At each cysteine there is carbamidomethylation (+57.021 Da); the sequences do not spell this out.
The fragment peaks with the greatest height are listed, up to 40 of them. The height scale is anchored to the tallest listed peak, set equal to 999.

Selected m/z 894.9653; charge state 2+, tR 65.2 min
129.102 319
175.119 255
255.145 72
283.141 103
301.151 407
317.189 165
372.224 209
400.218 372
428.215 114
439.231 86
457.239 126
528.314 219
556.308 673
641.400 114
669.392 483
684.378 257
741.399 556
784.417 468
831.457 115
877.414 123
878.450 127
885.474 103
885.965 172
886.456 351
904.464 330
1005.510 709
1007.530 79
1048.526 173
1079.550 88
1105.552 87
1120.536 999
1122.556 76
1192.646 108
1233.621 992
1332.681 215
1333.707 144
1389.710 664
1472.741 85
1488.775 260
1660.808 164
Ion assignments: y1+ (175.119) | b3-H2O+ (283.141) | b3+ (301.151) | y3+ (317.189) | a4+ (372.224) | b4+ (400.218) | b5-H2O+ (439.231) | b5+ (457.239) | a6+ (528.314) | b6+ (556.308) | a7+ (641.400) | b7+ (669.392) | y7+ (684.378) | y8+ (741.399) | b8+ (784.417) | b9+ (885.474) | parent-H2O++ (885.965) | parent-NH3++ (886.456) | y9+ (904.464) | y10+ (1005.510) | b10+ (1048.526) | b11+ (1105.552) | y11+ (1120.536) | y12+ (1233.621) | y13+ (1332.681) | y14+ (1389.710) | b15+ (1472.741) | y15+ (1488.775)
Shortlist: {"KGDVGVIDTYGPNGVAAR": "99%"}
PTMs: none
Molecular formula: C77H125N23O26
Monoisotopic mass: 1787.9166 Da
Precursor error: -0.3 ppm
Matched intensity: 86%
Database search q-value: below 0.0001

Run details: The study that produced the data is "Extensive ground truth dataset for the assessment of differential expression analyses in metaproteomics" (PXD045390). Digestion protease: trypsin. Instrument = Orbitrap Exploris 480; fragmentation = HCD.